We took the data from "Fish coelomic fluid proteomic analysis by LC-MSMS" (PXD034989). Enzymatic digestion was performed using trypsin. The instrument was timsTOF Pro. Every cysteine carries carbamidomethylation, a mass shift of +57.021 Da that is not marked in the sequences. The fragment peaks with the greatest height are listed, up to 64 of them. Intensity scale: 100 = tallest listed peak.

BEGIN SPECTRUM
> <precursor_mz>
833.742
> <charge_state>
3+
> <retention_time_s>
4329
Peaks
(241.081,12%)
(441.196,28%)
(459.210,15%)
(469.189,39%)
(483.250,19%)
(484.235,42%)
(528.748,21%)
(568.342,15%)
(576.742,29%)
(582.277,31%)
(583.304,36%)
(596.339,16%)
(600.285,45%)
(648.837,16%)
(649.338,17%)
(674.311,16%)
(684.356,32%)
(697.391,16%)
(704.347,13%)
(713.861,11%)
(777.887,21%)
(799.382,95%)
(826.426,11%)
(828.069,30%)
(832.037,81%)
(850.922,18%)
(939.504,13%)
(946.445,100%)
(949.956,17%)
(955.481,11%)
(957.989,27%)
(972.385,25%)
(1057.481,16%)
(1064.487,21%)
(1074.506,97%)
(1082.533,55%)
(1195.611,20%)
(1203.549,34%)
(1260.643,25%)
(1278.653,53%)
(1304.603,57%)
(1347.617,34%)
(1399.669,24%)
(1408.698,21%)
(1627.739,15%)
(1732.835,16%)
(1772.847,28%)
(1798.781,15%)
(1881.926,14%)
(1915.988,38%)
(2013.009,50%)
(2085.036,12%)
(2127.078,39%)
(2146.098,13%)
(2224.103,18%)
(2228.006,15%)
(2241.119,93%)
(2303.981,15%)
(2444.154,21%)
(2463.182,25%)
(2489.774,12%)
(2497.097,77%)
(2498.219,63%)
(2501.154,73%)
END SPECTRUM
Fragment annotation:
241.081	b2-H2O
469.189	b4-H2O
484.235	y4
528.748	y9-H2O²⁺
582.277	b5-H2O
583.304	y5
600.285	b5
648.837	b11²⁺
649.338	b11²⁺ M+1
684.356	y6
704.347	b12-H2O²⁺
799.382	y7
828.069	parent-NH3³⁺
850.922	b14²⁺
946.445	y8
949.956	b16-H2O²⁺
1057.481	y9-NH3
1074.506	y9
1082.533	b9
1195.611	b10
1203.549	y10
1278.653	b11-H2O
1304.603	y11
1399.669	y12-H2O
1408.698	b12-NH3
1881.926	y16-H2O
2013.009	y17
2224.103	y19-NH3
2241.119	y19
Best hit: EEDIIKPEQITEQFDTVSYSK - very strong
Mods: none; Intensity explained: 55%; Bonds covered: 12 of 20; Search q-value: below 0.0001; Observed mass: 2498.204 Da; Order not fixed by the main ion series: D3-I4, K6-Q9, S18-K21